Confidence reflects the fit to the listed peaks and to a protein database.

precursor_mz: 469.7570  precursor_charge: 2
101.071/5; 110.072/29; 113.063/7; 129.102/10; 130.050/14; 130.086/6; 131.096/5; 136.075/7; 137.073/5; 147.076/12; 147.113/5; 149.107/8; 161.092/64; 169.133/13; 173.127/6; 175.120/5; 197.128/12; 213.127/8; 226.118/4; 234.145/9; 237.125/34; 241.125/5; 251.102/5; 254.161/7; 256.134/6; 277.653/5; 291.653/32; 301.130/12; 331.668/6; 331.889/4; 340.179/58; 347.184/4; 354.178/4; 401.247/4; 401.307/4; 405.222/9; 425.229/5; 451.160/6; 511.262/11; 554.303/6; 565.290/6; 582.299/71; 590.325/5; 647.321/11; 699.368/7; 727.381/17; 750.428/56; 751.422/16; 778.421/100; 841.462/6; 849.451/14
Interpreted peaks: 161.09 y2 +AA | 254.16 b2 +RP | 511.26 b4 +QE | 256.13 b4^2 | 582.30 b5 +A | 291.65 b5^2 | 340.18 b6^2 +P | 778.42 b7 +V | 849.45 b8 +A | 425.23 b8^2 | 331.67 b6-17^2 | 554.30 a5 | 750.43 a7 | 169.13 PV-28 internal | 197.13 PV internal | 226.12 PQ internal | 101.07 imm(Q)
Likeliest peptide: RPQEAPVAA
Conf.: almost certain
PTMs: none; Elemental formula: C40H67N13O13; Calculated monoisotopic mass: 937.4981 Da; Bond coverage: 6 of 8; From protein: ribulose-phosphate 3-epimerase (LOC112284833, A0A2K1KCT1); Residues: 278-286; Residues whose order the peaks leave open: R1-P2, Q3-E4

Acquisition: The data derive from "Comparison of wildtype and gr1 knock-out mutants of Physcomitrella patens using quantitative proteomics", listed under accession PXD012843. The biological source of the sample is Physcomitrium patens. Conditions of this sample: material: protonema; treatment: high light; time: 1 h; mixed genotypes: wild type background (plastid roGFP2 sensor line) and gr1 knockout. The digest was prepared with trypsin. The spectra come from Q Exactive, and fragmentation was by HCD.